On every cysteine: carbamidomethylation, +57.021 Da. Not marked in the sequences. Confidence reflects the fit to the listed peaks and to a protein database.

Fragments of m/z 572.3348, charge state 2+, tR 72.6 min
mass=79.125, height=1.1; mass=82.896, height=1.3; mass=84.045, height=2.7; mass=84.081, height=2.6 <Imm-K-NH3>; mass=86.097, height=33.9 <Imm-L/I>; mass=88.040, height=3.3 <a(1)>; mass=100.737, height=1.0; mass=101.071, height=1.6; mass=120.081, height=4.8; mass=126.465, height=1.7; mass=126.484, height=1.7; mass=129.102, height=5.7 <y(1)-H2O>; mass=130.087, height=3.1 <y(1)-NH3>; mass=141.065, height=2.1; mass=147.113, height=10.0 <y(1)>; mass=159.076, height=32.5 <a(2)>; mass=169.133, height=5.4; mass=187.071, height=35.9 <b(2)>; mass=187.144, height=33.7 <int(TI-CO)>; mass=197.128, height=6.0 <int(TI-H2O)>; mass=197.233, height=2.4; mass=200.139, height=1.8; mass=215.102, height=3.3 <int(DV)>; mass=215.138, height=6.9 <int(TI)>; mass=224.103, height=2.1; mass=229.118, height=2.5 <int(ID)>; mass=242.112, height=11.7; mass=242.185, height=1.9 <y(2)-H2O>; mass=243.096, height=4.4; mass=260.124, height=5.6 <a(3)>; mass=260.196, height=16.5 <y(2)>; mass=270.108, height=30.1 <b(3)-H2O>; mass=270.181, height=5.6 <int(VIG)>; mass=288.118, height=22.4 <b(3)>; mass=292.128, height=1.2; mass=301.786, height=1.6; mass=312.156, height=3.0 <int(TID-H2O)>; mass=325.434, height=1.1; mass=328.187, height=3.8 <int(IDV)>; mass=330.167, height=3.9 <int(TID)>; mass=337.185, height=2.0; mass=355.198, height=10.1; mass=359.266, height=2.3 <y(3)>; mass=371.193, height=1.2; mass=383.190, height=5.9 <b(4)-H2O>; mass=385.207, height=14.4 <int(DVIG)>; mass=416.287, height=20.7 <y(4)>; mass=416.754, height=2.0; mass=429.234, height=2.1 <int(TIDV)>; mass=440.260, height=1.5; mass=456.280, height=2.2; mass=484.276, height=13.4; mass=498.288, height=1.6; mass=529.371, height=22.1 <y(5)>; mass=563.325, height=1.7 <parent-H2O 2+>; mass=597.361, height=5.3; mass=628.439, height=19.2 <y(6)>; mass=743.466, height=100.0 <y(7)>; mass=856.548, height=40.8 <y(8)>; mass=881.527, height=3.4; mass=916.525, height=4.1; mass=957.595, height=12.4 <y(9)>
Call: DATIDVIGVLK (confidence 0.99)
Theoretical neutral mass: 1142.6547 Da | Cleavages seen: 9 of 10 | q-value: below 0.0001 | Protein: Replication protein A subunit (SMACR_03113, A0A8S9A2D6) | Species: Sordaria macrospora

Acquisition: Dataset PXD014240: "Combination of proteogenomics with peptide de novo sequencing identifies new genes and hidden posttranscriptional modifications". The sample material stems from Sordaria macrospora. Conditions of this sample: strain: R19027 (wild type); genotype: wild type; genome: PRJNA391581; material: mycelium; time: 7 days; medium: BMM liquid medium; method: trypsin digestion, pH 8. The protease used was trypsin.